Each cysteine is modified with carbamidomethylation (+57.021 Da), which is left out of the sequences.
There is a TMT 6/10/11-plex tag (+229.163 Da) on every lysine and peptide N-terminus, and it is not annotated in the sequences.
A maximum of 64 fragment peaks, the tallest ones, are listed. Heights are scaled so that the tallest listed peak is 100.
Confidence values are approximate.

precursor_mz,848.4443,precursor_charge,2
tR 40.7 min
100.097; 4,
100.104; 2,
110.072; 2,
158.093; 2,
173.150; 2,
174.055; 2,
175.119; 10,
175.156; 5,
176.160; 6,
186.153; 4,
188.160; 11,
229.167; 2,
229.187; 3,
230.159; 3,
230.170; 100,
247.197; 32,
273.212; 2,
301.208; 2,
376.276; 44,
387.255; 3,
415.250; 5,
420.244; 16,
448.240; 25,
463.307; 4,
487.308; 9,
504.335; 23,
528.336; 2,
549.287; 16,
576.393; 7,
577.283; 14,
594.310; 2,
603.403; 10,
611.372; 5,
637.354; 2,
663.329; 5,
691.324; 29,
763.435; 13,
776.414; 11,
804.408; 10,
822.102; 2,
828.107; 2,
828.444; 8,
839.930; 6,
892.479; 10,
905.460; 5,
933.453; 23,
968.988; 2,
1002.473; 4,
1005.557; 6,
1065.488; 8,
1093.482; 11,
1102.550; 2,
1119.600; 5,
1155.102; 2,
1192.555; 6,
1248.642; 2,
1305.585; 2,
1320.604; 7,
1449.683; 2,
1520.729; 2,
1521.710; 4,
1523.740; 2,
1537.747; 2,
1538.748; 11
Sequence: W(diox)ENLECVQK (0.90)
Mods: dioxidation on W1
Explained intensity: 71%
Cleavages seen: 8 of 8
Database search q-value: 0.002
Source protein: Macrophage mannose receptor 1 (Mrc1, Q61830)
Position in protein: 327-335
Ion assignments: 230.170 whole tag | 376.276 y_1 | 420.244 a_1 | 448.240 b_1 | 487.308 y_2-NH3 | 504.335 y_2 | 549.287 a_2 | 577.283 b_2 | 603.403 y_3 | 663.329 a_3 | 691.324 b_3 | 763.435 y_4 | 776.414 a_4 | 804.408 b_4 | 839.930 parent-NH3++ | 892.479 y_5 | 905.460 a_5 | 933.453 b_5 | 1005.557 y_6 | 1065.488 a_6 | 1093.482 b_6 | 1119.600 y_7 | 1192.555 b_7 | 1248.642 y_8 | 1320.604 b_8

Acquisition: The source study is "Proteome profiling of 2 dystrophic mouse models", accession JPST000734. Source species: Mus musculus. The sample: strain: C57BL/6 background; material: tibialis anterior muscle; health: mixed: healthy and Duchenne muscular dystrophy models; time: 80 weeks of age; multiplexed genotypes: wild type, mdx, mdx52 (3 mice each); fraction: IEF fraction 49. Digestion of the proteins employed trypsin. Instrument used: Q Exactive. Fragmentation used: HCD.